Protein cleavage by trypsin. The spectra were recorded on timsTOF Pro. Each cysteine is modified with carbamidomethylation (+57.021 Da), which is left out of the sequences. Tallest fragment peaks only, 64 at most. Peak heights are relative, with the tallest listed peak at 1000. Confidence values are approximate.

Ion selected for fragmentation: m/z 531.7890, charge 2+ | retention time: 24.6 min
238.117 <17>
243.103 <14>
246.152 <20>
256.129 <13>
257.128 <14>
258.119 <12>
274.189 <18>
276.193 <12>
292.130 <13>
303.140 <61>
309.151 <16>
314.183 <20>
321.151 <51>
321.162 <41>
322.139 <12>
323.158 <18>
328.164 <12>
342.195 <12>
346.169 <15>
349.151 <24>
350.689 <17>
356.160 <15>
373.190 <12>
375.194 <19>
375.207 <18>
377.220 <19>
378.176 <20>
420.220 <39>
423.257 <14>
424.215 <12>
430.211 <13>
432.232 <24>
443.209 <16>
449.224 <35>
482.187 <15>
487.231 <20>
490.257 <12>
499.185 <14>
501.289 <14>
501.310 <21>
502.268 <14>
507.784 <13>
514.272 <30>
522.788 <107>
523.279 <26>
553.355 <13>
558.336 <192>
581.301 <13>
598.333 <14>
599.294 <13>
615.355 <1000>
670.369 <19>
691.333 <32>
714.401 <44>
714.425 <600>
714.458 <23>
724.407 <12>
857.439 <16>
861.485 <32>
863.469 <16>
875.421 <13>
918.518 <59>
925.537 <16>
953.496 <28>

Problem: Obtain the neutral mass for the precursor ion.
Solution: Using (m/z − 1.00728) × 2, the mass is 1061.563 Da.

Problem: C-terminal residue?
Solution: Arginine, written R.

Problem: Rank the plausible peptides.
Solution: GSGFVGGQVVR
Match probability: 0.99

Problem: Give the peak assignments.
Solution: 274.189 = y2, 292.130 = int(SGF), 349.151 = b4, 430.211 = b5-H2O, 487.231 = b6-H2O, 501.310 = y4, 522.788 = precursor-H2O²⁺, 523.279 = precursor-NH3²⁺, 558.336 = y5, 598.333 = y6-NH3, 615.355 = y6, 714.425 = y7, 861.485 = y8, 918.518 = y9

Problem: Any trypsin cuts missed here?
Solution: None present.

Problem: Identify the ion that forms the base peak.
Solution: Assignment for m/z 615.355: y6, i.e. the last 6 residues (GGQVVR), charge 1+.